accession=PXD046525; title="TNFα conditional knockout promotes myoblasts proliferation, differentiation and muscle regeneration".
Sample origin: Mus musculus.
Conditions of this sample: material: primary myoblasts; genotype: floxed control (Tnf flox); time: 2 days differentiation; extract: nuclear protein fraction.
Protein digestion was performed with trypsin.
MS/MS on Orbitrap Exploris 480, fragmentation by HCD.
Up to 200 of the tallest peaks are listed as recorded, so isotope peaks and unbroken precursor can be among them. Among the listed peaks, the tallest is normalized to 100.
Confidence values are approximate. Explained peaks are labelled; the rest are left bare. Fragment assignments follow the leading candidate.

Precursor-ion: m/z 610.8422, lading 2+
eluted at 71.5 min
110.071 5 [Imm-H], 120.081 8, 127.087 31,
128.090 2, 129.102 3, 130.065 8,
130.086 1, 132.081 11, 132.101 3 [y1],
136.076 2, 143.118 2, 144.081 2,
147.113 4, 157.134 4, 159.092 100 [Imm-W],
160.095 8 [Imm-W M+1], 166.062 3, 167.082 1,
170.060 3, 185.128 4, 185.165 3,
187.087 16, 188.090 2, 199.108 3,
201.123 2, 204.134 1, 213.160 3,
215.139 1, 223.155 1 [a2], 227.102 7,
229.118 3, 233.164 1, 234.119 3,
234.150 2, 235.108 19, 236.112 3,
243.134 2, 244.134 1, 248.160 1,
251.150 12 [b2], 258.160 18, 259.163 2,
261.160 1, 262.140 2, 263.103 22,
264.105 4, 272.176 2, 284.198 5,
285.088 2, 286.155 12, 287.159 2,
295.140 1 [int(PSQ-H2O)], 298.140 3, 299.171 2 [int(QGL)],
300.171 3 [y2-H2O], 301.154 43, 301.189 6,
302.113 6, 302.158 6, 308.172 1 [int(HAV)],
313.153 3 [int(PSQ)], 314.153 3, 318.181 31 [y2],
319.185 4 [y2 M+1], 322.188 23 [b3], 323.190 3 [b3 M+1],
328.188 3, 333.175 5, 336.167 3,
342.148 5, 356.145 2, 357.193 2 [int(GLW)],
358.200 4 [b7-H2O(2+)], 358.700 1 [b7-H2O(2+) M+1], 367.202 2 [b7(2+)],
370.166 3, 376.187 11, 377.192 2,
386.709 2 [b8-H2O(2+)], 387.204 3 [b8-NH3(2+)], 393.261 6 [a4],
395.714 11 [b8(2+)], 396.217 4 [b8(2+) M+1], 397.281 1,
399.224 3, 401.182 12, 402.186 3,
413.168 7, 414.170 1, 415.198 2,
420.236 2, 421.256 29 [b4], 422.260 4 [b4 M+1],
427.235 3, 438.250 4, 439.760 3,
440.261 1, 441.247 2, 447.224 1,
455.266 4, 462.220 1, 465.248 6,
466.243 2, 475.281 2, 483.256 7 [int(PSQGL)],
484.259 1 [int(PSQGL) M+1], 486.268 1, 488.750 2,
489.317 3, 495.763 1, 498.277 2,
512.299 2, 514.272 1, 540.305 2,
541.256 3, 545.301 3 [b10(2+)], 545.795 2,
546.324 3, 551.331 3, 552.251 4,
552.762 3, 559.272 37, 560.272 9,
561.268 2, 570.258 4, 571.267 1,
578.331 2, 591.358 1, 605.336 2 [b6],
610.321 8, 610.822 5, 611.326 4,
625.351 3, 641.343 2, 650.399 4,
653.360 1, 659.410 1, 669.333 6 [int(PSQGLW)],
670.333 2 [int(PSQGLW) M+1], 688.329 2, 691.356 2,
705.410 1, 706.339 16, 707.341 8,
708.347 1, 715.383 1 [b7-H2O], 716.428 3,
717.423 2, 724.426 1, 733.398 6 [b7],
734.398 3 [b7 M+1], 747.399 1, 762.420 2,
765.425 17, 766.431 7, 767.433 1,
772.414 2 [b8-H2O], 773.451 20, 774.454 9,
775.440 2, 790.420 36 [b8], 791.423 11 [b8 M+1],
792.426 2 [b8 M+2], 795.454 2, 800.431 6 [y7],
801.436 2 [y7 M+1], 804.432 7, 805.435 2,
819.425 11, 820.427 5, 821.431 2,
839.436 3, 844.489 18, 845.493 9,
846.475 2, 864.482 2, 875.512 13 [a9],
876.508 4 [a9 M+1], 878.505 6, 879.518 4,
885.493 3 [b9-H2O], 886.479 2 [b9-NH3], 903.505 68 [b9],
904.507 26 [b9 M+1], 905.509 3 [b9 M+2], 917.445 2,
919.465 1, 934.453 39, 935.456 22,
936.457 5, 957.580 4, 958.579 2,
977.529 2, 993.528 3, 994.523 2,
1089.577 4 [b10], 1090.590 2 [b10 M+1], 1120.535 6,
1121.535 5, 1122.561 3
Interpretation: LHAVPSQGLWL
Confidence: 99%
Precursor error: -1.2 ppm | Bonds covered: 8 of 10 | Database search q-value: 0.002 | Protein: Tripartite motif-containing protein 72 (Trim72, Q1XH17) | Position in protein: 372-382 | Organism: Mus musculus | Specificity: one end was not made by the enzyme